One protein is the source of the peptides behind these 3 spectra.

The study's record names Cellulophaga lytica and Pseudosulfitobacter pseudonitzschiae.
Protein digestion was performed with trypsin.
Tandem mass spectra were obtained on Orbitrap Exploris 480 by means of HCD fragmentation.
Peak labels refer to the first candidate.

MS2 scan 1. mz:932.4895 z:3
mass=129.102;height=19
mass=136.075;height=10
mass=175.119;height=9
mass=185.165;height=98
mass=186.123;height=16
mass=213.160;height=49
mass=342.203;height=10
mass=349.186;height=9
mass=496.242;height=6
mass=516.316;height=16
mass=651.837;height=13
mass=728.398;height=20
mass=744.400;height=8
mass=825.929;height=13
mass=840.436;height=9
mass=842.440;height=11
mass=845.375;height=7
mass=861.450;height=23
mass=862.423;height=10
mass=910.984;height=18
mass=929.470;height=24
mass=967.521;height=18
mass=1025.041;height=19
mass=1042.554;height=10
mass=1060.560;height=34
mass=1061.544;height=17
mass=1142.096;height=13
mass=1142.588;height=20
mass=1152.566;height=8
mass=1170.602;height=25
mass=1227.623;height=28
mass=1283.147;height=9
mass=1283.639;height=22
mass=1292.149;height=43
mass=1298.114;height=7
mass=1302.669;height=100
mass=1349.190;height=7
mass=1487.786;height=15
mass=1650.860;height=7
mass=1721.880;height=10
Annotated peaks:
m/z 136.08: immonium Y
m/z 175.12: y1
m/z 185.17: a2
m/z 186.12: internal GK
m/z 213.16: b2
m/z 342.20: b3
m/z 349.19: internal YGK
m/z 496.24: b5-NH3
m/z 516.32: y4
m/z 651.84: y11++
m/z 728.40: y6
m/z 744.40: y13++
m/z 825.93: y14++
m/z 842.44: y7
m/z 845.38: b8-NH3
m/z 861.45: y15++
m/z 910.98: y16++
m/z 929.47: y8
m/z 967.52: y17++
m/z 1025.04: y18++
m/z 1042.55: y9
m/z 1060.56: y19++
m/z 1142.10: y20++
m/z 1142.59: y20++ 13C
m/z 1170.60: y21++
m/z 1227.62: y22++
m/z 1283.15: y23-H2O++
m/z 1283.64: y23-NH3++
m/z 1292.15: y23++
m/z 1302.67: y11
m/z 1487.79: y13
m/z 1650.86: y14
m/z 1721.88: y15
Suggested sequence: VIENGYADLVAYGKPYISNPDLVER (0.90)

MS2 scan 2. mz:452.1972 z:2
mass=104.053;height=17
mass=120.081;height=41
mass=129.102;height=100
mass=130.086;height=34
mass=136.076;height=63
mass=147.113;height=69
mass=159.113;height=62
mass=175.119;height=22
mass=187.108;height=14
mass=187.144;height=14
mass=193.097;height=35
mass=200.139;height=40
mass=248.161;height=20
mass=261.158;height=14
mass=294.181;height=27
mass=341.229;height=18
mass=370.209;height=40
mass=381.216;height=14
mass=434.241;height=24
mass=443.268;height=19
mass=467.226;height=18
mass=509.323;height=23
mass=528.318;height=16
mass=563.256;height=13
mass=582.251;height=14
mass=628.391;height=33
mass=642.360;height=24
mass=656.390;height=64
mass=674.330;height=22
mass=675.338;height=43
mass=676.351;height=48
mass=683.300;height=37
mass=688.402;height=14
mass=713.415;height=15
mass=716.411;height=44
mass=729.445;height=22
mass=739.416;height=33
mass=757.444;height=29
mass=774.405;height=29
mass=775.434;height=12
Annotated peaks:
m/z 136.08: immonium Y
m/z 175.12: y1
m/z 193.10: a2
m/z 467.23: y3
m/z 582.25: y4
m/z 683.30: y5
Suggested sequence: GYTDYER (0.99)

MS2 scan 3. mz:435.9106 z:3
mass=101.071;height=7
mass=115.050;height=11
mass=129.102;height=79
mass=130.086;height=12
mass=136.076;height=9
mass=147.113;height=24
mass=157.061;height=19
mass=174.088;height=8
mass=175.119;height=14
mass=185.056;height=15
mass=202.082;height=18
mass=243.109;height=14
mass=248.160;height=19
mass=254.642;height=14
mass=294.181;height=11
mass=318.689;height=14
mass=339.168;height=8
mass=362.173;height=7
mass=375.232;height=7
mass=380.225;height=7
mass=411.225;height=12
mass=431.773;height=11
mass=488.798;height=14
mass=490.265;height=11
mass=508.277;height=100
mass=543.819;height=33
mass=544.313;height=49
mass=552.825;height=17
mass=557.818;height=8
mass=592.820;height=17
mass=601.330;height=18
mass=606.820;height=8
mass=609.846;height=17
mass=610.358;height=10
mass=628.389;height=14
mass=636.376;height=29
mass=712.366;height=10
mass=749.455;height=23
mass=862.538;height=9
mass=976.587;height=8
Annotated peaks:
m/z 101.07: immonium Q
m/z 129.10: y1-H2O
m/z 130.09: y1-NH3
m/z 136.08: immonium Y
m/z 147.11: y1
m/z 174.09: a2
m/z 185.06: b2-NH3
m/z 202.08: b2
m/z 243.11: internal NQ
m/z 248.16: y2
m/z 254.64: y4++
m/z 318.69: y5++
m/z 362.17: internal PYT
m/z 375.23: y6++
m/z 411.23: y3
m/z 431.77: y7++
m/z 488.80: y8++
m/z 490.27: y4-H2O
m/z 508.28: y4
m/z 543.82: y9-H2O++
m/z 544.31: y9-NH3++
m/z 552.83: y9++
m/z 601.33: y10-NH3++
m/z 609.85: y10++
m/z 636.38: y5
m/z 749.46: y6
m/z 862.54: y7
m/z 976.59: y8
Suggested sequence: SNQNLLKPYTK (0.99)

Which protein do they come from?
12-oxophytodienoate reductase (Celly_2878, F0RBP5, Cellulophaga lytica).

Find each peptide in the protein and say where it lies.
SNQNLLKPYTK (2-12), VIENGYADLVAYGKPYISNPDLVER (309-333), GYTDYER (355-361).

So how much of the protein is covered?
Covered residues: 43/364 (12%).